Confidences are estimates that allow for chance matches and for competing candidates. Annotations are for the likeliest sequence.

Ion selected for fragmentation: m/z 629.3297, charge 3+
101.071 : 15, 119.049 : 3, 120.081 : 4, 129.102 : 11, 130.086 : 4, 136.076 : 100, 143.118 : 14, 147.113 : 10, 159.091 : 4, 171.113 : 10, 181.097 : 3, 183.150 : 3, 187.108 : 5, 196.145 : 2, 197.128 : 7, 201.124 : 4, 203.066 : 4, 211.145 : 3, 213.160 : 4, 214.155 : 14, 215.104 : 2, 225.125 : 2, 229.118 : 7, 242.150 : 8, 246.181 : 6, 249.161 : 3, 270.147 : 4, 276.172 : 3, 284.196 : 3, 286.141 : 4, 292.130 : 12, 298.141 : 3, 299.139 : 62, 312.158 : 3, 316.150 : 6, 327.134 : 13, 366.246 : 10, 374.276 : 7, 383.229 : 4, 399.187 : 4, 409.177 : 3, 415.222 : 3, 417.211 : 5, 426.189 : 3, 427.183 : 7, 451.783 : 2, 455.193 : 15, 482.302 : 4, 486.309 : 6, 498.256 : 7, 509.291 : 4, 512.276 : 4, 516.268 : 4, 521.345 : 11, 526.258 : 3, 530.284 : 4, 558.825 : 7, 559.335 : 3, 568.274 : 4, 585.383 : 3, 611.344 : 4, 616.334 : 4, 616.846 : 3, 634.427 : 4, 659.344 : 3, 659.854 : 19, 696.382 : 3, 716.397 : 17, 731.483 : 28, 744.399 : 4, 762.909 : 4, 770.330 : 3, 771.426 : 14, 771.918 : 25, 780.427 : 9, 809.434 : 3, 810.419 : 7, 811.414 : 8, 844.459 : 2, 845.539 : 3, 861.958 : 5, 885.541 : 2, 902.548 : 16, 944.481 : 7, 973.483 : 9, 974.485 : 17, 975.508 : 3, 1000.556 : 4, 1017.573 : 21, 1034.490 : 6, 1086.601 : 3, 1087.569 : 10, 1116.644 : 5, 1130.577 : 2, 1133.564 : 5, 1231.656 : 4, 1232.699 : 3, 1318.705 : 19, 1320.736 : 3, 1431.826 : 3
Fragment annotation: 101.071 is immonium Q | 120.081 is immonium F | 129.102 is y1-H2O | 130.086 is y1-NH3 | 136.076 is immonium Y | 147.113 is y1 | 183.150 is int(PL-CO) | 187.108 is int(N[Deamidated]V-CO) | 201.124 is int(IS) | 203.066 is int(SN[Deamidated]) | 211.145 is int(PL) | 214.155 is int(QI-CO) | 215.104 is int(N[Deamidated]V) | 242.150 is int(QI) | 246.181 is y2 | 276.172 is int(FK) | 292.130 is int(YQ) | 298.141 is int(ISN[Deamidated]-H2O) | 299.139 is a2 | 316.150 is int(ISN[Deamidated]) | 327.134 is b2 | 366.246 is y6++ | 374.276 is y3 | 415.222 is int(ISN[Deamidated]V) | 455.193 is b3 | 486.309 is int(PLFK) | 509.291 is y9++ | 521.345 is y4 | 558.825 is y10++ | 568.274 is b4 | 616.334 is y11++ | 634.427 is y5 | 659.854 is y12++ | 716.397 is y13++ | 731.483 is y6 | 770.330 is b6 | 771.426 is y14-H2O++ | 771.918 is y14-NH3++ | 780.427 is y14++ | 861.958 is y15++ | 902.548 is y8 | 1000.556 is y9-NH3 | 1017.573 is y9 | 1116.644 is y10 | 1318.705 is y12
Possible sequences:
1) YYQISN[Deamidated]VDGNPLFKVK, probability 0.99
Molecular formula: C88H132N20O26
Mass error: +2.7 ppm
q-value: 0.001
Source protein: Uncharacterized protein (Celly_3105, F0RDW7)
Species: Cellulophaga lytica
Stretches of unproven order: G9-N10

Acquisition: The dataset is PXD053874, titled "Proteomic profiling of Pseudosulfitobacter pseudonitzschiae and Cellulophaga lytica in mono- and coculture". Species in the dataset: Cellulophaga lytica and Pseudosulfitobacter pseudonitzschiae. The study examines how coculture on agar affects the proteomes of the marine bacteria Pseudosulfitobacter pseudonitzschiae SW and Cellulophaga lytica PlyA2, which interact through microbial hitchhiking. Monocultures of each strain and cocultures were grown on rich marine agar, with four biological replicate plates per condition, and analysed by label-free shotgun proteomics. Recorded for this sample: material: cells from agar colonies; medium: RMAR agar (1.2% agar). Protease used: trypsin. The spectra come from Orbitrap Exploris 480, and fragmentation was by HCD.